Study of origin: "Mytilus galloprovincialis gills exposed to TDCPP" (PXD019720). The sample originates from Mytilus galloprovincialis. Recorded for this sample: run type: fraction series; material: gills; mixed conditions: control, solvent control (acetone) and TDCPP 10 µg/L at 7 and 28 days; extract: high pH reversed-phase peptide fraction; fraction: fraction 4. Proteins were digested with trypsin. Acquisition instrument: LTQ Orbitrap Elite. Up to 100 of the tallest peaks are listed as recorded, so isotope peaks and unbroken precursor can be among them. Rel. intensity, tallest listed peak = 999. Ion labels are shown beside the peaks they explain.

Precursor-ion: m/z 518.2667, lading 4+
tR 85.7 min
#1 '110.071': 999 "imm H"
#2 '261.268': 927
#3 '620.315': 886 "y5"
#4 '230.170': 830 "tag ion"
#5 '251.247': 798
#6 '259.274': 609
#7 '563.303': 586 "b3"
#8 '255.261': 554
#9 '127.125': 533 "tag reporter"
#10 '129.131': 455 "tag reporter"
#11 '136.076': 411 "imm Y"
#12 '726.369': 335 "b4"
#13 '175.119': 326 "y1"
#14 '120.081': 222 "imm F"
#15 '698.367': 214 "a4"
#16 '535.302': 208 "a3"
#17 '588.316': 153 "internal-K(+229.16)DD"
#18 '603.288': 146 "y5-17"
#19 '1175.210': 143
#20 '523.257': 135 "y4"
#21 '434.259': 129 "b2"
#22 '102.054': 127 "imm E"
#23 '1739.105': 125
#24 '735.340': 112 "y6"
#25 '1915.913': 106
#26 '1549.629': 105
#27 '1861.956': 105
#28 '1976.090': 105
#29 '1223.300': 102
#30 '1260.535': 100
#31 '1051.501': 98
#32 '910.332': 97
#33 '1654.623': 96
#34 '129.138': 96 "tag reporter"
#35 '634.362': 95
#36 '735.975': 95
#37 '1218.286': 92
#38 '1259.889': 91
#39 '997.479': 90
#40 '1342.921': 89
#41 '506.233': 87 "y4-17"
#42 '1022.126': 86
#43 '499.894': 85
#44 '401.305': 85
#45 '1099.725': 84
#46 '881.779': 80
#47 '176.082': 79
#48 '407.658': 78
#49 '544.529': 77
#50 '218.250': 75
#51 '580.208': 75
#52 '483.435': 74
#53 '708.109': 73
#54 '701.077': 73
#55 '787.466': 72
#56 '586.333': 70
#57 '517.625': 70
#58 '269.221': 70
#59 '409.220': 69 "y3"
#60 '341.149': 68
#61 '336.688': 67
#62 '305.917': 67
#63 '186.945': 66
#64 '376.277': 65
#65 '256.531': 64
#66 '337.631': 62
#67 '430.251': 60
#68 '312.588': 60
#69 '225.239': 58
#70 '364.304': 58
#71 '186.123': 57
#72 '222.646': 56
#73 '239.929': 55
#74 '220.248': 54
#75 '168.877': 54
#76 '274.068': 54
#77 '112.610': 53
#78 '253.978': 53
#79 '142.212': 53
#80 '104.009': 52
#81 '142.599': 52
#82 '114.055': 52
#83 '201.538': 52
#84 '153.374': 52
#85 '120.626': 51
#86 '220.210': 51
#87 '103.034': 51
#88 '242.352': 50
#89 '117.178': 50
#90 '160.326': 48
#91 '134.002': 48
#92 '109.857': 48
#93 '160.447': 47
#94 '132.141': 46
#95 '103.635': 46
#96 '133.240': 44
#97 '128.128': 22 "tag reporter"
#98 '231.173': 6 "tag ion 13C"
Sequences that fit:
1) (+229.16)-FGEYHK(+229.16)DDPNSFR | very strong, 99%
Molecular formula: C88[13C]8H138N22[15N]2O27; Error: +0.2 ppm; Share of listed intensity explained: 47%; Backbone bonds with an ion: 8 of 12; Protein: Protein transport protein SEC23 (MGAL_10B000911, A0A8B6BZ28); Residues: 564-576; Taxon: Mytilus galloprovincialis; Stretches of unproven order: F1-G2, H5-D7, S11-F12